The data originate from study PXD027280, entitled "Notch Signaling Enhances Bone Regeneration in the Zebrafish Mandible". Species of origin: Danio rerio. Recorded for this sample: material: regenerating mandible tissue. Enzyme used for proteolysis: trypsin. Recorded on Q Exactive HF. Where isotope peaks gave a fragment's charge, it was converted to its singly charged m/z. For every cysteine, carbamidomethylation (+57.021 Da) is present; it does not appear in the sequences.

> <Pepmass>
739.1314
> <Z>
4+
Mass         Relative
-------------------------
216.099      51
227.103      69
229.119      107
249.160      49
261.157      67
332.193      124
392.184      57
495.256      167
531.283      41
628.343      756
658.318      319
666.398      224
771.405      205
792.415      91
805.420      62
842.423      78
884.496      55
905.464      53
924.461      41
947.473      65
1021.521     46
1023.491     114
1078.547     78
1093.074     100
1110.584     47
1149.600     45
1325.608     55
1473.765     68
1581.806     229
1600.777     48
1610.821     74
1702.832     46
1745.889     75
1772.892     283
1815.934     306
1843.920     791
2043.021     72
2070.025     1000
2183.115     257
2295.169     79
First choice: YLYEIARRHPYFYAPELLYYANK
Assignment confidence: 0.90
Alternatives: -
PTMs: none | Monoisotopic mass: 2952.4963 Da | Share of listed intensity explained: 59% | Backbone bonds with an ion: 9 of 22 | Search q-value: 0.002 | Taxon: Bos taurus | Neutral mass: 2952.496 Da
Interpreted peaks: y2 = 261.157; y3 = 332.193; y4 = 495.256; y5 = 658.318; y6 = 771.405; y7 = 884.496; y9 = 1110.584; b12²⁺ = 805.420; b13 = 1772.892; b14 = 1843.920; b16 = 2070.025; b17 = 2183.115; a2 = 249.160; a14 = 1815.934; int PE = 227.103